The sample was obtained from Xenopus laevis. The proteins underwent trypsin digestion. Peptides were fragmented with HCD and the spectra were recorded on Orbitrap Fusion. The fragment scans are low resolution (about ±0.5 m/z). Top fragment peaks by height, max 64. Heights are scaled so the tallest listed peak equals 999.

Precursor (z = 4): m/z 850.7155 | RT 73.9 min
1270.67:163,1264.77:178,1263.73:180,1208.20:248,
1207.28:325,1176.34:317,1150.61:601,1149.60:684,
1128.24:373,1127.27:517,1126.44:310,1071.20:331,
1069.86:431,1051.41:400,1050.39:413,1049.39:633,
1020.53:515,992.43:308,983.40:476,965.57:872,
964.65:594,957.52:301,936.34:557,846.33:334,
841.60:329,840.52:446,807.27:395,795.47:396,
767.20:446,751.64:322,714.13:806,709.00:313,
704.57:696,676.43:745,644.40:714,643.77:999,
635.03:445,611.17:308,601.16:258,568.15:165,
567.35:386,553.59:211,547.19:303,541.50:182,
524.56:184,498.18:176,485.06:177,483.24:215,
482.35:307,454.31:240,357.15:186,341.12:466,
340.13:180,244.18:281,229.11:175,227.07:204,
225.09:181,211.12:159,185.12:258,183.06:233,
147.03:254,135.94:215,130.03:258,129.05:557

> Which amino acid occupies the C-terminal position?
K, that is, lysine.

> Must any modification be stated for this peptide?
Negative.

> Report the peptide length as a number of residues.
30 residues.

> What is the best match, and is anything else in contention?
RVLEITKQLIEEHPNQPLLVLEMENGASAK (0.99)

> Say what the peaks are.
a1 or y1-H2O	129.05
y1	147.03
b3²⁺	185.12
a3	341.12
b6²⁺	357.15
b4	498.18
b9²⁺	541.50
y6	547.19
b15³⁺	601.16
b16³⁺	643.77
y7 or b17³⁺	676.43
b19³⁺	751.64
b13²⁺	795.47
y8	807.27
b7	840.52
precursor-H2O⁴⁺	846.33
y9	936.34
y10	1049.39
y10 13C	1050.39
b18²⁺	1069.86
b19²⁺	1126.44
b20²⁺	1176.34

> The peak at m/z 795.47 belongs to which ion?
Peak at m/z 795.47, assigned b13²⁺: the first 13 residues (RVLEITKQLIEEH), charge 2+.